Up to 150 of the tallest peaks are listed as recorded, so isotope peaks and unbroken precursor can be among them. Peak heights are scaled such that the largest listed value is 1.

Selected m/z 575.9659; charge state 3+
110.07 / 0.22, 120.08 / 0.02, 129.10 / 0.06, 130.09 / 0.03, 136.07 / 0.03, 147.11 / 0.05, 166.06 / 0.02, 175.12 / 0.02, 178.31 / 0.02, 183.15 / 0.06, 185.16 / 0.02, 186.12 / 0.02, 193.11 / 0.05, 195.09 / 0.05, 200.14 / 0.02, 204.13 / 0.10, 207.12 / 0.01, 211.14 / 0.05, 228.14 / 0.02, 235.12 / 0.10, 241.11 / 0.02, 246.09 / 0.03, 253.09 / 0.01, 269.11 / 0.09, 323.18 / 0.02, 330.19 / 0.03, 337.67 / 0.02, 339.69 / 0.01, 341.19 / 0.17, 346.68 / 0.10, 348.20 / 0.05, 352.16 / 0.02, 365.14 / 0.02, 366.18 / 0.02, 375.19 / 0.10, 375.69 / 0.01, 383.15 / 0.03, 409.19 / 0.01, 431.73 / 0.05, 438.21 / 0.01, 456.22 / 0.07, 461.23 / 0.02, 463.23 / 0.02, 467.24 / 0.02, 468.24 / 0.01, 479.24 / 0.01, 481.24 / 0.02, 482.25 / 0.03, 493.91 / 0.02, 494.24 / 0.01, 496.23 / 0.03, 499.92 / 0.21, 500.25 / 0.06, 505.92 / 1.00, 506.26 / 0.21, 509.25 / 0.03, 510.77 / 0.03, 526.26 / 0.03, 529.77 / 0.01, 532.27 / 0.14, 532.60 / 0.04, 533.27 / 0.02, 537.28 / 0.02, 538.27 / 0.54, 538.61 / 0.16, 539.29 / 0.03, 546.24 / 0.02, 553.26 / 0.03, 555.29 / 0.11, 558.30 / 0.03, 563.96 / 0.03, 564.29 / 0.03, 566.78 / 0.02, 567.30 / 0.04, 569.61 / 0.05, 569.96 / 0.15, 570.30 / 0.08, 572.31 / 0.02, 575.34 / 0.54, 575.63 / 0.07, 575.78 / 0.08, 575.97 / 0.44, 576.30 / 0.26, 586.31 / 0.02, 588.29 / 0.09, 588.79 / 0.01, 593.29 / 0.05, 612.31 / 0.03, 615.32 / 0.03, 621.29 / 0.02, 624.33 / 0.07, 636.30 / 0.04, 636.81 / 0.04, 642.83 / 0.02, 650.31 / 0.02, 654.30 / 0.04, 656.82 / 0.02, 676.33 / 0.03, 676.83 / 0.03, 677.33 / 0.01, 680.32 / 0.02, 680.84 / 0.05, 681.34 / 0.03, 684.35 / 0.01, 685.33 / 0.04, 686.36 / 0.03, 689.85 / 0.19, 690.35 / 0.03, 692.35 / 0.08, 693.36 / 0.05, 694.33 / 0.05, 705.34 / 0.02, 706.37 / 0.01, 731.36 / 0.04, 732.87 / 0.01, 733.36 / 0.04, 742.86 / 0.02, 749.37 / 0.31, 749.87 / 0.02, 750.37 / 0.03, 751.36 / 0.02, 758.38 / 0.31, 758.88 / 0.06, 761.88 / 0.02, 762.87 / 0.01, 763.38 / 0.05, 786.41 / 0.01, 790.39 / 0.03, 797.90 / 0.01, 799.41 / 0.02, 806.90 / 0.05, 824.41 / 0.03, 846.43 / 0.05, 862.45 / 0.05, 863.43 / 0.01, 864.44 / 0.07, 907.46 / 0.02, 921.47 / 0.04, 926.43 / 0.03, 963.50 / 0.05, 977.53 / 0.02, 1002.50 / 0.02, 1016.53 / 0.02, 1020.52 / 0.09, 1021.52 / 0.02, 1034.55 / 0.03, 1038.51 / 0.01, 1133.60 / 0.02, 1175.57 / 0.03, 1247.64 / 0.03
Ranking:
- LPHMNIGTIGHVDHGK [99%]
Modifications: none; Chemical formula: C75H120N24O21S; Error: -1.3 ppm; Matched intensity: 71%; Bond coverage: 15 of 15
Matched peaks: Imm-H 110.07 | y1-H2O 129.10 | y1-NH3 130.09 | y1 147.11 | a2 183.15 | y2-H2O 186.12 | GH internal 195.09 | NI-CO internal 200.14 | y2 204.13 | PH-CO internal 207.12 | b2 211.14 | NI internal 228.14 | PH internal 235.12 | HM-CO internal 241.11 | MN internal 246.09 | DH internal 253.09 | HM internal 269.11 | y3-H2O 323.18 | b3-H2O 330.19 | y6-H2O++ 337.67 | y3 341.19 | y6++ 346.68 | b3 348.20 | HVD internal 352.16 | y7-H2O++ 366.18 | y7++ 375.19 | y7++ iso1 375.69 | HMN internal 383.15 | GHVD internal 409.19 | y8++ 431.73 | y4-H2O 438.21 | y4 456.22 | b4-H2O 461.23 | b4 479.24 | y9++ 482.25 | HMNI internal 496.23 | y14+++ 505.92 | y14+++ iso1 506.26 | y10++ 510.77 | y5-H2O 537.28 | y15+++ 538.27 | y15+++ iso1 538.61 | y5 555.29 | y11-H2O++ 558.30 | y11++ 567.30 | precursor-H2O+++ 569.96 | precursor-H2O+++ iso1 570.30 | precursor+++ 575.97 | precursor+++ iso1 576.30 | b11++ 586.31 | b5 593.29 | y12-H2O++ 615.32 | y12++ 624.33 | PHMNIG internal 650.31 | y13-H2O++ 680.84 | y13-H2O++ iso1 681.34 | b13-H2O++ 684.35 | y13++ 689.85 | y13++ iso1 690.35 | y6 692.35 | y6 iso1 693.36 | b6 706.37 | y7-H2O 731.36 | y7 749.37 | y14++ 758.38 | y14++ iso1 758.88 | b14++ 761.88 | b15++ 790.39 | y15-H2O++ 797.90 | y15++ 806.90 | b8-H2O 846.43 | y8 862.45 | b8 864.44 | y9 963.50 | b9 977.53 | y10-H2O 1002.50 | b10-H2O 1016.53 | y10 1020.52 | b10 1034.55 | y11 1133.60 | y12 1247.64

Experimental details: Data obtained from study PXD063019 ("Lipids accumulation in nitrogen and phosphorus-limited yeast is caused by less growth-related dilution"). The study covers Yarrowia lipolytica and Rhodotorula toruloides. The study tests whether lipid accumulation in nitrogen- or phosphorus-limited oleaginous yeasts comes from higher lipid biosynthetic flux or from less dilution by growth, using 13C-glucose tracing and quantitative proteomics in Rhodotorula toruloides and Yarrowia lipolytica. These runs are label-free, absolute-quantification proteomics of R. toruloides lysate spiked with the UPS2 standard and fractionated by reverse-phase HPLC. The sample: strain: IFO0880; material: cells; method: label-free data-dependent acquisition, Orbitrap Fusion Lumos. The protein sample was treated with trypsin for digestion. These are HCD spectra.